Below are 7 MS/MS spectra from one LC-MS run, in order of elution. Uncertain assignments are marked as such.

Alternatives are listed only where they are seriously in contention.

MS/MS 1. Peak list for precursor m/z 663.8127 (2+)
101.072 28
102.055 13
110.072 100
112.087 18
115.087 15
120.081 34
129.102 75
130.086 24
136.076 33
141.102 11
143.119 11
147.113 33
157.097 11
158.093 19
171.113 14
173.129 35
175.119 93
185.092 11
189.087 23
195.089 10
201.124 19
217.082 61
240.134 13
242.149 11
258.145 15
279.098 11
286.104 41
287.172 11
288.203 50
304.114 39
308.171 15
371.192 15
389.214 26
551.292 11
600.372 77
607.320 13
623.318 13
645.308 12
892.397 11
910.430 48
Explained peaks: y1 at 147.113, y3 at 389.214, y5 at 623.318, y8 at 910.430, b2 at 217.082, b3 at 304.114, y1-H2O at 129.102, y1-NH3 at 130.086, y2-NH3 at 258.145, b3-H2O at 286.104, a2 at 189.087, immonium Q at 101.072, immonium E at 102.055, immonium Y at 136.076
Assignment: TDSIGTEAYNQK (99%)
Monoisotopic mass: 1325.6099 Da; Species: Bordetella bronchiseptica; Neutral mass: 1325.611 Da; Termini: one end was not made by the enzyme

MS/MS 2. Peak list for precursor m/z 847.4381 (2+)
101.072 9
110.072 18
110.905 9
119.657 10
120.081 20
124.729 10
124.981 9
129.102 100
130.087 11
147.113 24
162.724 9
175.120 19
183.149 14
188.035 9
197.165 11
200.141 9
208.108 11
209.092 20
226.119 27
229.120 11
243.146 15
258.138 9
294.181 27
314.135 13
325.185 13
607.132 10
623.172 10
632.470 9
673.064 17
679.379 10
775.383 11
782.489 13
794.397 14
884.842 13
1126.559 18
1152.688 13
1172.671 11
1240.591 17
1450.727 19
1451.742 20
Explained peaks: y1 at 147.113, y2 at 294.181, y5 at 679.379, y6 at 794.397, y9 at 1126.559, y10 at 1240.591, y12 at 1450.727, b2 at 243.146, y1-H2O at 129.102, y1-NH3 at 130.087, b2-NH3 at 226.119, NPL internal at 325.185, immonium Q at 101.072, immonium F at 120.081, y12 13C at 1451.742
Assignment: KNPLNANFDKQEFK as its M+1 isotope (99%)
Monoisotopic mass: 1691.8631 Da; Species: Bordetella bronchiseptica; Neutral mass: 1692.862 Da (M+1 peak)

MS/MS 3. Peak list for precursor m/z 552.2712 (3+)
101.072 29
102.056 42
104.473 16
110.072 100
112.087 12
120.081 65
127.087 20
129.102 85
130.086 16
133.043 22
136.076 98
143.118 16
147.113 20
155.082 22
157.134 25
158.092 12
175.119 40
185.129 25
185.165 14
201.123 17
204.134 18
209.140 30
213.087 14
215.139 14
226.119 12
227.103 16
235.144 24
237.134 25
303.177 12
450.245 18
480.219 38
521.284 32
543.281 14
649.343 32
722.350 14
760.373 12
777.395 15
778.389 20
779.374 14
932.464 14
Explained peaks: y1 at 175.119, y2 at 303.177, y3 at 450.245, y4 at 521.284, y5 at 649.343, y6 at 778.389, y8 at 932.464, b2 at 237.134, b4 at 480.219, b6 at 722.350, b7 at 779.374, y1-NH3 at 158.092, y6-H2O at 760.373, a2 at 209.140, GP-CO internal at 127.087, GP internal at 155.082, PE internal at 227.103, immonium Q at 101.072, immonium E at 102.056, immonium H at 110.072, immonium R-NH3 at 112.087, immonium F at 120.081
Assignment: HVDQLEGPEQAFQR as its M+1 isotope (99%)
Monoisotopic mass: 1652.7907 Da; Species: Bordetella bronchiseptica; Neutral mass: 1653.792 Da (M+1 peak)

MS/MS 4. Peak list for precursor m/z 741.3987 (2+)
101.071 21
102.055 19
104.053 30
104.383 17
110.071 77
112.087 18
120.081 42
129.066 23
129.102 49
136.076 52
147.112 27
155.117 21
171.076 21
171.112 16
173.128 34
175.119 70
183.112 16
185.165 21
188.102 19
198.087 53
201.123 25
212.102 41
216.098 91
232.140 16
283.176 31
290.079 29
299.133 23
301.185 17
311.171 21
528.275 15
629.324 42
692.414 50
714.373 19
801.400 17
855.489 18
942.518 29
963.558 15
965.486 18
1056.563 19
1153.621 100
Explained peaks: y1 at 147.112, y5 at 528.275, y6 at 629.324, y8 at 855.489, y9 at 942.518, y10 at 1056.563, y11 at 1153.621, b2 at 129.066, b3 at 216.098, y1-H2O at 129.102, b3-H2O at 198.087, b4-H2O at 311.171, a2 at 101.071, a3 at 188.102, PNS internal at 299.133
Assignment: AGSLPNSLLTQD[Dehydrated]GVK (80%)
Neutral mass: 1480.783 Da

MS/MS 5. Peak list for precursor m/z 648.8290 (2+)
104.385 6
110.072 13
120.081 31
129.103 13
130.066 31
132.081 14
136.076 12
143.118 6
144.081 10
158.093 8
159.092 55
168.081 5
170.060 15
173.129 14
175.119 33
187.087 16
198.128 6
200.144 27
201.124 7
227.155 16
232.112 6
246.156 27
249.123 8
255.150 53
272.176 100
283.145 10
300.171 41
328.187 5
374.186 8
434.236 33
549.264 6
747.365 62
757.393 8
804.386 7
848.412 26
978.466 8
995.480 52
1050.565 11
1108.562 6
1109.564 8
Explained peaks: y1 at 175.119, y4 at 434.236, y5 at 549.264, y7 at 747.365, y7 2+ at 374.186, y8 at 848.412, y9 at 995.480, y10 at 1108.562, b2 at 300.171, y1-NH3 at 158.093, a2 at 272.176, FT internal at 249.123, immonium F at 120.081, immonium W at 159.092, y10 13C at 1109.564
Assignment: WLFTPTDSATR as its M+2 isotope (99%)
Monoisotopic mass: 1293.6354 Da; Species: Bordetella bronchiseptica; Neutral mass: 1295.643 Da (M+2 peak)

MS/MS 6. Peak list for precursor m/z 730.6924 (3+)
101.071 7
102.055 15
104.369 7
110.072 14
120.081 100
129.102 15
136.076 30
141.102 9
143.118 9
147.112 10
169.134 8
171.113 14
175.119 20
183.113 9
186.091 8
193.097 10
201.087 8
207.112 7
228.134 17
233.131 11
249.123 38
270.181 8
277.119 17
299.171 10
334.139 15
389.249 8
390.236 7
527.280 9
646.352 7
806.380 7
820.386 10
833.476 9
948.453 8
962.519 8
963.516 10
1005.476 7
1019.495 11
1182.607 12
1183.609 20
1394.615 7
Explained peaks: y1 at 175.119, y3 at 389.249, y5 at 646.352, y7 at 948.453, y8 at 1019.495, y12 at 1394.615, b3 at 228.134, b4 at 299.171, b6 at 527.280, a2 at 101.071, VVA internal at 270.181, immonium E at 102.055
Assignment: GAVAEVVAVSC[Carbamidomethyl]GAAQC[Propionamide]QETLR (75%)
Neutral mass: 2189.055 Da

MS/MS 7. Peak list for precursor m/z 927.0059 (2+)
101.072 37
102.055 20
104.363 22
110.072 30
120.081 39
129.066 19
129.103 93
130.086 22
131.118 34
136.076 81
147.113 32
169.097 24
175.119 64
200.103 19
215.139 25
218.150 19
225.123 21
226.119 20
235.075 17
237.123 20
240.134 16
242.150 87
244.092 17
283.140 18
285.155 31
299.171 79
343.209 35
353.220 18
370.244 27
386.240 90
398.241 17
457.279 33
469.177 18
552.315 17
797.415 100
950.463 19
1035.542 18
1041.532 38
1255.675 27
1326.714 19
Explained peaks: y1 at 147.113, y2 at 218.150, y4 at 386.240, y5 at 457.279, y8 at 797.415, y10 at 1041.532, y12 at 1255.675, y13 at 1326.714, b2 at 242.150, b3 at 299.171, b4 at 398.241, y1-H2O at 129.103, y1-NH3 at 130.086, b2-NH3 at 225.123, a4 at 370.244, AP internal at 169.097, QA internal at 200.103, TI internal at 215.139, PQ internal at 226.119, APA internal at 240.134, QD internal at 244.092, QGV internal at 285.155, immonium Q at 101.072
Assignment: LQGVQATIIMPQDAPAAK as its M+1 isotope (99%)
Monoisotopic mass: 1850.9924 Da; Species: Bordetella bronchiseptica; Neutral mass: 1851.997 Da (M+1 peak)

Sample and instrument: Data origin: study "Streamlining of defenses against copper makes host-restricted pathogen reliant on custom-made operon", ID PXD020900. The sample material stems from Bordetella bronchiseptica. Experimental condition: material: cells; medium: Stainer-Scholte medium. The digest was prepared with trypsin. Instrument | Q Exactive.